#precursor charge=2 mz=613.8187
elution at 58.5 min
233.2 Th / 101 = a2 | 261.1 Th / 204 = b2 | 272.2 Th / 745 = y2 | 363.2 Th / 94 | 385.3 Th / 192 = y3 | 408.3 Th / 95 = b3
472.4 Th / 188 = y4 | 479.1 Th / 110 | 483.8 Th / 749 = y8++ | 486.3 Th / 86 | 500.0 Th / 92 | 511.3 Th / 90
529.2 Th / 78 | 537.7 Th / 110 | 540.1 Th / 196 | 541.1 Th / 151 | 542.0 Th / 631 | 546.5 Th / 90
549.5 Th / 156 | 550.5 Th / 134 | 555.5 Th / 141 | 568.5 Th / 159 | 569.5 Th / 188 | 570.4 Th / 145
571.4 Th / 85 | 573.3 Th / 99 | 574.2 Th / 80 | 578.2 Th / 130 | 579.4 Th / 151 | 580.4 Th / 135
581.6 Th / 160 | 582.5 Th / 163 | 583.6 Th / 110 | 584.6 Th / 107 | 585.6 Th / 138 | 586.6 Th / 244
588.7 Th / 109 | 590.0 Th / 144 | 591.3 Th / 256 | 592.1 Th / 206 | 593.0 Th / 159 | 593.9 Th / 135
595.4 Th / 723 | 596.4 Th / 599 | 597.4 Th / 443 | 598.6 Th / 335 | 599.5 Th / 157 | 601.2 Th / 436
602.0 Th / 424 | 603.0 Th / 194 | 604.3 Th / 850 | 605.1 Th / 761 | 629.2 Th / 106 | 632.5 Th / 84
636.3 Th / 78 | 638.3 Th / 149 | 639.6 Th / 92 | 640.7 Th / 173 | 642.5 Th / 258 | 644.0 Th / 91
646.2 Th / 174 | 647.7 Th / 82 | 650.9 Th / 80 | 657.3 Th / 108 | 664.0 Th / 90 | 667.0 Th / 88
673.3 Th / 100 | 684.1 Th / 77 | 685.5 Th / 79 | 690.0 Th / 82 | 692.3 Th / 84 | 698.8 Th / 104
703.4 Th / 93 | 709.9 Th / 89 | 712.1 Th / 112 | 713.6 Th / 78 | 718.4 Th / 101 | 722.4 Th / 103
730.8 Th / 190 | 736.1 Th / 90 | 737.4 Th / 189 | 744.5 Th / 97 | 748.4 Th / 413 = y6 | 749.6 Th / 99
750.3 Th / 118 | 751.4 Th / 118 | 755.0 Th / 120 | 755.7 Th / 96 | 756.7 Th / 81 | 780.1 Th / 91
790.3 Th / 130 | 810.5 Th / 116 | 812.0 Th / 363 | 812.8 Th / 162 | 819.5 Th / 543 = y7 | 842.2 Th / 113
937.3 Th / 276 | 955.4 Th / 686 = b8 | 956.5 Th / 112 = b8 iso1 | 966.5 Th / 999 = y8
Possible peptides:
#1 FIFAEM[Oxidation]SLPR (50%)
#2 FLFAEM[Oxidation]SLPR (50%)
Mass alone cannot separate the I and L versions.
Neutral mass: 1225.623 Da

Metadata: Origin (species): Magallana gigas. Conditions of this sample: material: gill mitochondria. Digest: trypsin. The method of fragmentation was CID. Fragments were measured at unit resolution, so match them within 0.5 m/z.